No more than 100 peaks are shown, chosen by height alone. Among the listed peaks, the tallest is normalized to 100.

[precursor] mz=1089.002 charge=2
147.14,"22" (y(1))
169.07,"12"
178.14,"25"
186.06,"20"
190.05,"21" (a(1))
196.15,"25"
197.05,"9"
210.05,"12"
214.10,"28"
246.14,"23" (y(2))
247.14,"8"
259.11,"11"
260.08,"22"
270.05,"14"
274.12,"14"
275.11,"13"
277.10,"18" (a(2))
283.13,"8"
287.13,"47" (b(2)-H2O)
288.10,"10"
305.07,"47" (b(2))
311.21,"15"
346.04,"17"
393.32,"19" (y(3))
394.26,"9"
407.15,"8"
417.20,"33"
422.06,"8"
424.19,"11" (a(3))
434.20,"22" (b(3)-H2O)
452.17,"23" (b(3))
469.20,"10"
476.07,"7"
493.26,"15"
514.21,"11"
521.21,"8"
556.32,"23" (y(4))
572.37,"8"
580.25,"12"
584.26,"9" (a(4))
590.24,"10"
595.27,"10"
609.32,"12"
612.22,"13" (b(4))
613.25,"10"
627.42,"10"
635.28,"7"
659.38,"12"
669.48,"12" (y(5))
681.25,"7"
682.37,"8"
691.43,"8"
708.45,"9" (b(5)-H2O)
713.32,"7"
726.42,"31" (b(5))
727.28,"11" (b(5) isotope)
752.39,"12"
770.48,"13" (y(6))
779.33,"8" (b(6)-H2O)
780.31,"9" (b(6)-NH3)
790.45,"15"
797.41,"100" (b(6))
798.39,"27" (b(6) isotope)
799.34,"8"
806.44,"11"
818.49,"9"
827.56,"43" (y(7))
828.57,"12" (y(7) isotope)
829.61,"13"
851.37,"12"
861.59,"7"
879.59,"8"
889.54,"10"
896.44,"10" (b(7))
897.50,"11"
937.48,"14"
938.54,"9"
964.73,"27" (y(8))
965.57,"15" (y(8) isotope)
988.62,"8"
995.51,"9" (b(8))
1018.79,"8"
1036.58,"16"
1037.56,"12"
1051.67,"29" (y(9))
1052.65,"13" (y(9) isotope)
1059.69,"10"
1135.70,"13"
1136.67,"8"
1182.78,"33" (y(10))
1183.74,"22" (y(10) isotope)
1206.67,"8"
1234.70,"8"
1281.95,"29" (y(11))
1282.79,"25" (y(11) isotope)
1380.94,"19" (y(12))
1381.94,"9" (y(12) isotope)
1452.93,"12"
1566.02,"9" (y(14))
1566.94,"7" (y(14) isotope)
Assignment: (cam)-C(cam)SFC(cam)NAVVMSHGTLYFVK (0.75)
Measured neutral mass: 2175.989 Da

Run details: Digestion enzyme: trypsin. Acquired with HCD fragmentation. Fragment masses are of low resolution, good to about 0.5 m/z.